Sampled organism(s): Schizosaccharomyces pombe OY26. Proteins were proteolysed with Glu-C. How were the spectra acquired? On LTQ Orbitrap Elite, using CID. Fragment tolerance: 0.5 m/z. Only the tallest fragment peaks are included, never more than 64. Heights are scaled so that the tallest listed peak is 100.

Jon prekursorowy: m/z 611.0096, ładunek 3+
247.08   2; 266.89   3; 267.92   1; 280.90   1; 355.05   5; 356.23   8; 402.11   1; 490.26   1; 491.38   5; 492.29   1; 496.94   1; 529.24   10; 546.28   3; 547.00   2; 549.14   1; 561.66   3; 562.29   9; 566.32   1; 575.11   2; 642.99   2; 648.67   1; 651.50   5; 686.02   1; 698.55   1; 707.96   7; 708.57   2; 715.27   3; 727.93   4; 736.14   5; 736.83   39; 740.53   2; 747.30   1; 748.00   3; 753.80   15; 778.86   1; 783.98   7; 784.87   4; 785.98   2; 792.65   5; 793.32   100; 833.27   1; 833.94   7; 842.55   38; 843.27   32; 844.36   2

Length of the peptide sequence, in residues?
Its length is 16 residues.

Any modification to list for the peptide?
Yes. Reportable: carbamidomethylation on C4.

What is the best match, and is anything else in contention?
1) IDFC[Carbamidomethyl]RKASIPILGLVE	secure, 99%

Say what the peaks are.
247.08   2 y2; 266.89   3 none; 267.92   1 none; 280.90   1 none; 355.05   5 none; 356.23   8 none; 402.11   1 none; 490.26   1 none; 491.38   5 none; 492.29   1 none; 496.94   1 none; 529.24   10 b14+++ or y14-H2O+++; 546.28   3 b9++; 547.00   2 none; 549.14   1 none; 561.66   3 none; 562.29   9 b15+++; 566.32   1 none; 575.11   2 none; 642.99   2 none; 648.67   1 none; 651.50   5 b11++; 686.02   1 none; 698.55   1 none; 707.96   7 b12++; 708.57   2 none; 715.27   3 none; 727.93   4 none; 736.14   5 none; 736.83   39 b13++; 740.53   2 none; 747.30   1 none; 748.00   3 none; 753.80   15 none; 778.86   1 none; 783.98   7 b14-H2O++; 784.87   4 none; 785.98   2 none; 792.65   5 none; 793.32   100 b14++; 833.27   1 none; 833.94   7 none; 842.55   38 b15++; 843.27   32 none; 844.36   2 none

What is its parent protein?
Cytosolic Fe-S cluster assembly factor nbp35 (nbp35, O94442), residues 219 to 234.

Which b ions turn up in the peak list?
b9, b11, b12, b13, b14 and b15.

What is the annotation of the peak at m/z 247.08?
The identity of the m/z 247.08 peak is y2: the last 2 residues (VE), charge 1+.

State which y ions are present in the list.
y2.